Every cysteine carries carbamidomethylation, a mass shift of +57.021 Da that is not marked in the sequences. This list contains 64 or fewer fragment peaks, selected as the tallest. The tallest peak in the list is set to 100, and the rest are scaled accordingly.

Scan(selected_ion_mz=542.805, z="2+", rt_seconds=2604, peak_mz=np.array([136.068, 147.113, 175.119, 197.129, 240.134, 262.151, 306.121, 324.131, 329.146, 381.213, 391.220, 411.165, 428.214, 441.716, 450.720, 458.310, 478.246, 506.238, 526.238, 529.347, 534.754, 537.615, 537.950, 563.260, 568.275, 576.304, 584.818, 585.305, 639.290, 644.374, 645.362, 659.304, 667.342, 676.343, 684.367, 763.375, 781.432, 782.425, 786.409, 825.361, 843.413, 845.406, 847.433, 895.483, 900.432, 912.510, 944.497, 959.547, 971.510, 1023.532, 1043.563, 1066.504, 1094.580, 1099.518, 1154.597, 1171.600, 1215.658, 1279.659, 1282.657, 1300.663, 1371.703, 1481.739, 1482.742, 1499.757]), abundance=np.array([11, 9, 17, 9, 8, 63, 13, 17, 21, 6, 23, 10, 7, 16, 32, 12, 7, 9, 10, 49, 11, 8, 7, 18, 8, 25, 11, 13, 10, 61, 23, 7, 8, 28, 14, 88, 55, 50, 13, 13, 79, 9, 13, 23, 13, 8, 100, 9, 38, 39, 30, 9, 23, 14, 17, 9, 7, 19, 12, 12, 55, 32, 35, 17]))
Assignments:
y1 147.11
y3 381.21
y6 786.41
y7 843.41
y8 971.51
Peptide matches:
  IKGYIEYAK 0.90
Protein match: Multifunctional fusion protein (g.33760, A0A1B6GJ23)
Order not fixed by the main ion series: Y4-E6, Y7-A8
Probably co-isolated: KQAEQVYHDALVAR (3+), giving y1 175.12, y4 458.31, y5 529.35, y6 644.37, b6 684.37, y7 781.43, b7 847.43, y8 944.50, y9 1043.56, b9 1099.52, y11 1300.66, y12 1371.70, y13 1499.76

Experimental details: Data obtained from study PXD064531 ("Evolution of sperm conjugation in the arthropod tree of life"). Experimental condition: organism: Cuerna striata; material: spermatostyles (pooled from several males); extract: SDS-PAGE gel slice, in-gel tryptic digest; fraction: gel slice 3. Enzyme: trypsin. MS instrument: Orbitrap Fusion Lumos.